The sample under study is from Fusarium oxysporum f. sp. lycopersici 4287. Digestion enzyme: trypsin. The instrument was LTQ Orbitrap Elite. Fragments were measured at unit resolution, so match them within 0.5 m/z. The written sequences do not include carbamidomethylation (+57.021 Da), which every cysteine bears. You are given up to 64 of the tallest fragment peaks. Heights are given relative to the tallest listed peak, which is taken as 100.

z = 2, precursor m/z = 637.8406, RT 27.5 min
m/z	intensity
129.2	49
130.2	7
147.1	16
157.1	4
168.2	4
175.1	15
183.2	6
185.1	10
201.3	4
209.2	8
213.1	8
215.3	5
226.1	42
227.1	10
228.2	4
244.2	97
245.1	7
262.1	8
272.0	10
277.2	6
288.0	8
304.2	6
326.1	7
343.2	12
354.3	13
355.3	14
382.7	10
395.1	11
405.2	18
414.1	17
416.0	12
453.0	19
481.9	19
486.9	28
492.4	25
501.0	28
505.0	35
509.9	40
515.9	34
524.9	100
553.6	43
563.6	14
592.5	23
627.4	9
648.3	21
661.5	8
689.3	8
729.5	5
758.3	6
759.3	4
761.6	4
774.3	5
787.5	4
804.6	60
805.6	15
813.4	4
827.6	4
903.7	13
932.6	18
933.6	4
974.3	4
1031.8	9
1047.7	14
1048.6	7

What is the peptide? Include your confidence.
AGVDKGVFEQPK (confidence 99%)

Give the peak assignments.
147.1 y1
244.2 y2
648.3 y5
804.6 y7
932.6 y8
1047.7 y9
129.2 b2
343.2 b4
627.4 b7
774.3 b8
903.7 b9
1031.8 b10
226.1 y2-18
354.3 y3-18
355.3 y3-17
729.5 y6-18
787.5 y7-17
805.6 y7 iso1
933.6 y8 iso1
1048.6 y9 iso1

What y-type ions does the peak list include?
y1, y2, y5, y7, y8 and y9.